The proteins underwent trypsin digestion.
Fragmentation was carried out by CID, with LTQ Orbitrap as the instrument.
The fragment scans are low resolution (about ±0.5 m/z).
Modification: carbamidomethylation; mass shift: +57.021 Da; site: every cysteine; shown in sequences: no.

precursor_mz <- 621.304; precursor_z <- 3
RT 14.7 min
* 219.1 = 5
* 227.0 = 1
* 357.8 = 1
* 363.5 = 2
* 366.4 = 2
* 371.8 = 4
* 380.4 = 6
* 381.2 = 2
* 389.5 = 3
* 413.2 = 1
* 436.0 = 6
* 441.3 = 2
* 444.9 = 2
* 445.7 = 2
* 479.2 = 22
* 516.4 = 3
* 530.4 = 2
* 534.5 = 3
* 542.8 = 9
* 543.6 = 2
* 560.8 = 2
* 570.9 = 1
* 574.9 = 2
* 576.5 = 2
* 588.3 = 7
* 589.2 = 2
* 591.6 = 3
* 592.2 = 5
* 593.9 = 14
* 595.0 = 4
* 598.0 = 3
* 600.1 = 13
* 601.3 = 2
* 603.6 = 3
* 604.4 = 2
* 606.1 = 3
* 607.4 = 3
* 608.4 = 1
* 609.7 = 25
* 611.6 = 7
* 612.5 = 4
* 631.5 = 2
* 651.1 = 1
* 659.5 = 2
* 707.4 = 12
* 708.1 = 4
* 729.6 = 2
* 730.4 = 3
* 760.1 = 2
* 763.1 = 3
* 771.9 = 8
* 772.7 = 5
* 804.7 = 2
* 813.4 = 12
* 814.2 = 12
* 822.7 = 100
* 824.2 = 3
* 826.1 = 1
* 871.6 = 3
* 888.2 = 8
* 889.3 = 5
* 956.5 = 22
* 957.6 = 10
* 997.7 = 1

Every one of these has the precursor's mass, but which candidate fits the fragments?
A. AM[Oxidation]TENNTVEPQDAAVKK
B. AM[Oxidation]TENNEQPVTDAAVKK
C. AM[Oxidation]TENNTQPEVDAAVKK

C, AM[Oxidation]TENNTQPEVDAAVKK.

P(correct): 99%
Peak assignments: 822.7 -> y(15)++; 479.2 -> y(9)++; 956.5 -> y(9); 813.4 -> y(15)-H2O++; 707.4 -> y(13)++; 957.6 -> y(9) iso1; 542.8 -> y(10)++; 771.9 -> y(14)++; 219.1 -> b(2); 516.4 -> y(5); 730.4 -> y(7)